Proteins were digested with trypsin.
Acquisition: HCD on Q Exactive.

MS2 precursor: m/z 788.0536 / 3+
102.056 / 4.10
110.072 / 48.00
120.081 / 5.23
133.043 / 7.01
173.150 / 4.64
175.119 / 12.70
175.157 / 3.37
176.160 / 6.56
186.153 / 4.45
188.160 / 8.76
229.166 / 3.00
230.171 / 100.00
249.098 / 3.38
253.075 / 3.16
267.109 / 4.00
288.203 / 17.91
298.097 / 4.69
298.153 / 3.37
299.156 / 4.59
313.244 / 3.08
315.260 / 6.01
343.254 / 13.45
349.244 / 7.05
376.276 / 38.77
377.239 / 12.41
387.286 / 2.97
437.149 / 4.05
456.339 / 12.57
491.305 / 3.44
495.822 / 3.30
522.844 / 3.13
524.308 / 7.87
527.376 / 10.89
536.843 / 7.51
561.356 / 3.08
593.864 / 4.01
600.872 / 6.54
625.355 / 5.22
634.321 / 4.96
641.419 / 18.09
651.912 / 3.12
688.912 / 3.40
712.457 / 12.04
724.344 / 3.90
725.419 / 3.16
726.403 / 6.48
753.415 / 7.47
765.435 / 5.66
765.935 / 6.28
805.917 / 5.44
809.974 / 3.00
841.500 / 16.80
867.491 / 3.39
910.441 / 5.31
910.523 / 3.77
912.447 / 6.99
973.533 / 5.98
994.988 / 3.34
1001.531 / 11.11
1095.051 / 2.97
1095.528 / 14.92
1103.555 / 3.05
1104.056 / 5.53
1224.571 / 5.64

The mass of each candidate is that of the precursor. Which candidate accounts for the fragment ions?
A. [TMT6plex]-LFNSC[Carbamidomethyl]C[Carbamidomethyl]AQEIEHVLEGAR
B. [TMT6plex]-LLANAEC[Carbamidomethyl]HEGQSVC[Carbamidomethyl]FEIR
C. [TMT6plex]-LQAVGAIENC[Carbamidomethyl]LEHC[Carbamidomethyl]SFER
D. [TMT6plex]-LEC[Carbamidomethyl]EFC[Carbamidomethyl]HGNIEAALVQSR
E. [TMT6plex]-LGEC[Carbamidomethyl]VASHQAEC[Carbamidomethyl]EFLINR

B fits best.

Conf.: secure
Labelled peaks: 230.171 [tag ion] | 110.072 [H immonium] | 641.419 [b4] | 288.203 [y2] | 841.500 [b6] | 1095.528 [y9] | 343.254 [b1] | 175.119 [y1] | 456.339 [b2] | 712.457 [b5] | 1001.531 [b7] | 527.376 [b3] | 133.043 [C(cam) immonium] | 315.260 [a1] | 973.533 [a7] | 1224.571 [y10] | 910.441 [y7] | 120.081 [F immonium] | 634.321 [b9^2] | 102.056 [E immonium] | 437.149 [internal-C[Carbamidomethyl]FE] | 724.344 [y5]